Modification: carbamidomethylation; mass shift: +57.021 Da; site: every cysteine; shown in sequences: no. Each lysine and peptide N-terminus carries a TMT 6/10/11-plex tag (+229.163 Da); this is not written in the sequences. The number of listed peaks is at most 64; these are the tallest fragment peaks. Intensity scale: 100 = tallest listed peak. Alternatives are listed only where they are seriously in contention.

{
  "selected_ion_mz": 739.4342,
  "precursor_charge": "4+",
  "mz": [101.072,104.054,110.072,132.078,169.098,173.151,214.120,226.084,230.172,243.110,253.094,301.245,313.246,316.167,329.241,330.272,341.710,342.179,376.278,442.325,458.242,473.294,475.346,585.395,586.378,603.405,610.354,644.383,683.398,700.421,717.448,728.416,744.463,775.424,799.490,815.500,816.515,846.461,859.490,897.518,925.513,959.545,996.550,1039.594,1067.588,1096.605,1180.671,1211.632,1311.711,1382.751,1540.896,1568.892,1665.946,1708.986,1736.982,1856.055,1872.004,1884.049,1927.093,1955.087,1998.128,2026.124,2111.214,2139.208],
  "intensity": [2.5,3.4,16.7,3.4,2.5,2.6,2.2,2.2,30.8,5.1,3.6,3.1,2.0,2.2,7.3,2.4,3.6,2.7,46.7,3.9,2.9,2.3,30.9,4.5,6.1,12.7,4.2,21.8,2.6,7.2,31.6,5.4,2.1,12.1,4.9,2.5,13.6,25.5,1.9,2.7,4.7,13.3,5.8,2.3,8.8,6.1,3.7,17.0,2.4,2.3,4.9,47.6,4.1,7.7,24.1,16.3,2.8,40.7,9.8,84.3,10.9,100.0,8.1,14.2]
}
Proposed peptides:
#1 VLSDMAIHDKPAFAAIVNQVK, secure, 99%
PTMs: only the fixed ones
Chemical formula: C126[13C]12H227N30[15N]3O35S
Calculated mass: 2953.7032 Da
Explained intensity: 92%
Cleavages seen: 19 of 20
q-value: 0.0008
Source protein: Large ribosomal subunit protein bL20 (rplT, Q0KBZ0)
Observed mass: 2953.708 Da
Order taken from the database: S3-D4
Fragment annotation: 101.072 = imm(Q), 104.054 = imm(M), 110.072 = imm(H), 169.098 = int(PA), 214.120 = int(VN), 230.172 = cleaved tag, 243.110 = int(NQ), 253.094 = int(HD), 301.245 = a1, 316.167 = int(MAI), 329.241 = b1, 342.179 = int(VNQ), 376.278 = y1, 442.325 = b2, 458.242 = int(PAFAA), 473.294 = int(DK), 475.346 = y2, 585.395 = y3-H2O, 586.378 = y3-NH3, 603.405 = y3, 610.354 = int(HDK), 644.383 = b4, 700.421 = y4-NH3, 717.448 = y4, 775.424 = b5, 799.490 = y5-NH3, 816.515 = y5, 846.461 = b6, 959.545 = b7, 1096.605 = b8, 1211.632 = b9, 1540.896 = a10, 1568.892 = b10, 1665.946 = b11, 1708.986 = a12, 1736.982 = b12, 1856.055 = a13, 1884.049 = b13, 1927.093 = a14, 1955.087 = b14, 1998.128 = a15, 2026.124 = b15, 2111.214 = a16, 2139.208 = b16

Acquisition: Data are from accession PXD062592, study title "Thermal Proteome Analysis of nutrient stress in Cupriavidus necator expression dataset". Sample source (organism): Cupriavidus necator H16. Sample details: strain: H16; material: cells. Protein digestion was performed with trypsin. Acquisition instrument: Q Exactive. The software merged each recognised isotope cluster into one peak at charge 1.